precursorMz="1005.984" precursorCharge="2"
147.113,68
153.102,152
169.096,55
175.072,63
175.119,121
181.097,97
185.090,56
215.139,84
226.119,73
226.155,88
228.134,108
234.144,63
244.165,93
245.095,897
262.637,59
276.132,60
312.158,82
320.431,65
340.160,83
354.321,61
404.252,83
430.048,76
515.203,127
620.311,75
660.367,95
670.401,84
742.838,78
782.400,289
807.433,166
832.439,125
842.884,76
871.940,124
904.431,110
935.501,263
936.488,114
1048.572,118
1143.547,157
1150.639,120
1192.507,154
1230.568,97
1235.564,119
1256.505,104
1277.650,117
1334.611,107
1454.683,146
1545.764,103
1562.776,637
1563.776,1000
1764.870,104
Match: GFPM[Oxidation]PSTNDLQFQQSGIK - 90%
PTMs: oxidation on M4; Monoisotopic mass: 2009.9517 Da; Intensity explained: 36%; Stretches of unproven order: G1-M4, P5-T7, N8-D9, S15-I17
Interpreted peaks:
y1+: 147.113
y4+: 404.252
y6+: 660.367
y7+: 807.433
y8+: 935.501
y9+: 1048.572
y11+: 1277.650
y14+: 1562.776
y14-NH3+: 1545.764
y14+ 13C: 1563.776

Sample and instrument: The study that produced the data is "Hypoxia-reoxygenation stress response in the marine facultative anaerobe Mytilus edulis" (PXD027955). The sample material stems from Mytilus edulis. Conditions of this sample: material: digestive gland mitochondria; extract: phosphoprotein enrichment; treatment: hypoxia-reoxygenation (10 min anoxia, 15 min reoxygenation). Proteins were digested with trypsin. Spectra from Q Exactive.